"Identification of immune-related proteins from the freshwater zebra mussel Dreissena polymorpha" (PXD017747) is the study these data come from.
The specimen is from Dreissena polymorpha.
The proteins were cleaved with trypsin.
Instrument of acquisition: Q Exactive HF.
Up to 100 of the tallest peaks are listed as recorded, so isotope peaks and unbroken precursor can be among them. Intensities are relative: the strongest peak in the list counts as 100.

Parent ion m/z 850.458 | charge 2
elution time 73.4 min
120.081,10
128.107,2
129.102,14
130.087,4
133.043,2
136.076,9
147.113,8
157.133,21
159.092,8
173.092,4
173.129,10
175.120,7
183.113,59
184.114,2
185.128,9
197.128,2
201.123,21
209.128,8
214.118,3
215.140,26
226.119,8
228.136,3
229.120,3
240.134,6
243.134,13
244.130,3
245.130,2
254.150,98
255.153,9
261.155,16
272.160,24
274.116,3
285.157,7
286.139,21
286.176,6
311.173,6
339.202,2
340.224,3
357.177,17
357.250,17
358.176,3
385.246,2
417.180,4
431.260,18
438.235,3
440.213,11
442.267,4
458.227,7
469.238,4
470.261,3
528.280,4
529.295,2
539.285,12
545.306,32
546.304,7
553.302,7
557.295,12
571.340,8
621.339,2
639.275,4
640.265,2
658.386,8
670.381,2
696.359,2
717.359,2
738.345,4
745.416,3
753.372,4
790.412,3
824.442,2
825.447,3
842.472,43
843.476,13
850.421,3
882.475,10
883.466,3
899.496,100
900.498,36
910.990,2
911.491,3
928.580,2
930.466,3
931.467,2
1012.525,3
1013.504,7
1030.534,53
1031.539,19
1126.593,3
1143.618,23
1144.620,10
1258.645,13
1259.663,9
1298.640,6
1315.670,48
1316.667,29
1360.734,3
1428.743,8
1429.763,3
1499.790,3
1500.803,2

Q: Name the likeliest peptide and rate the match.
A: VTAIGDLMGPSINGLNK, 99%

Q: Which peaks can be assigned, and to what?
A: 129.102 is y1-H2O, 130.087 is y1-NH3, 147.113 is y1, 157.133 is AI-CO internal, 173.092 is TA internal, 173.129 is a2, 183.113 is b2-H2O, 184.114 is b2-H2O M+1, 185.128 is AI internal, 201.123 is b2, 228.136 is IN internal, 229.120 is DL internal, 244.130 is y2-NH3, 245.130 is LM internal, 254.150 is b3-H2O, 255.153 is b3-H2O M+1, 261.155 is y2, 272.160 is b3, 285.157 is ING internal, 286.139 is IGD internal, 286.176 is TAI internal, 357.177 is AIGD internal, 357.250 is a4, 385.246 is b4, 417.180 is GDLM internal, 431.260 is y4, 442.267 is b5, 469.238 is PSING internal, 528.280 is y5-NH3, 529.295 is a6, 539.285 is b6-H2O, 545.306 is y5, 557.295 is b6, 658.386 is y6, 670.381 is b7, 745.416 is y7, 825.447 is y8-NH3, 842.472 is y8, 843.476 is y8 M+1, 882.475 is y9-NH3, 899.496 is y9, 900.498 is y9 M+1, 1012.525 is y10-H2O, 1013.504 is y10-NH3, 1030.534 is y10, 1031.539 is y10 M+1, 1126.593 is y11-NH3, 1143.618 is y11, 1144.620 is y11 M+1, 1258.645 is y12, 1298.640 is y13-NH3, 1315.670 is y13, 1316.667 is y13 M+1, 1428.743 is y14, 1499.790 is y15, 1500.803 is y15 M+1